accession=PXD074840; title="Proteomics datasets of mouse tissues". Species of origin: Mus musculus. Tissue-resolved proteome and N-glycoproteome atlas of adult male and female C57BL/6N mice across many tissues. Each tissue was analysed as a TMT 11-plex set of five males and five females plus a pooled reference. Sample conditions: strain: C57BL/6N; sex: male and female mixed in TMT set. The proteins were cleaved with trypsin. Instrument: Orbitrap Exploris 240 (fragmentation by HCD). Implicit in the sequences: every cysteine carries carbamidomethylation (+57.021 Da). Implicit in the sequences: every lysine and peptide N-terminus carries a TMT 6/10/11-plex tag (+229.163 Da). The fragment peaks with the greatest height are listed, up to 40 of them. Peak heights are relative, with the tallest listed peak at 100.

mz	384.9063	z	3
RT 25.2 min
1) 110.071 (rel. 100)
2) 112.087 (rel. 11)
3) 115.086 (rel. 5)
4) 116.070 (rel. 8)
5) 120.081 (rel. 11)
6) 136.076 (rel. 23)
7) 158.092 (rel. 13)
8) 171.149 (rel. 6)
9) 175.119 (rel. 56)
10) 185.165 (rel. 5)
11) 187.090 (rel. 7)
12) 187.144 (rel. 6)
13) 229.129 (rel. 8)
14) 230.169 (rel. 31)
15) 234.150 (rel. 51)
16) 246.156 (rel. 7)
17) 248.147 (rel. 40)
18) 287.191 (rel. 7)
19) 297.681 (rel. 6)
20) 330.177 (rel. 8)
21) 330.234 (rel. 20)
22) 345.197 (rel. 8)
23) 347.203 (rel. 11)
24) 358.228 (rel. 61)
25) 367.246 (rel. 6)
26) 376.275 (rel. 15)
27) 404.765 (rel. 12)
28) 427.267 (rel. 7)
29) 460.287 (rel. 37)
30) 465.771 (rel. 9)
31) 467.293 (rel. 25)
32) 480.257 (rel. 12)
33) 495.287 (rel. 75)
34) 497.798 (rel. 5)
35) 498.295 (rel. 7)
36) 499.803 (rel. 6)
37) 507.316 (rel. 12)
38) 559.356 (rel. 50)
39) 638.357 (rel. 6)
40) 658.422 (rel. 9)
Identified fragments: imm(H) = 110.07 | imm(R-NH3) = 112.09 | y1-NH3 = 158.09 | y1 = 175.12 | y2-NH3 = 229.13 | intact tag = 230.17 | y2 = 246.16 | b3²⁺ = 248.15 | b1 = 287.19 | b4²⁺ = 297.68 | y3-NH3 = 330.18 | a2 = 330.23 | y3 = 347.20 | b2 = 358.23 | y4 = 460.29 | a3 = 467.29 | b3 = 495.29 | y5 = 559.36 | y6 = 658.42
ID: GAHVVLTAR
Probability: 0.99
Modified residues: only the fixed ones; Chemical formula: C48[13C]4H90N15[15N]O13; Intensity explained: 72%; Cleavages seen: 8 of 8; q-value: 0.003; Protein match: 11-beta-hydroxysteroid dehydrogenase 1 (Hsd11b1, P50172); Protein's organism: Mus musculus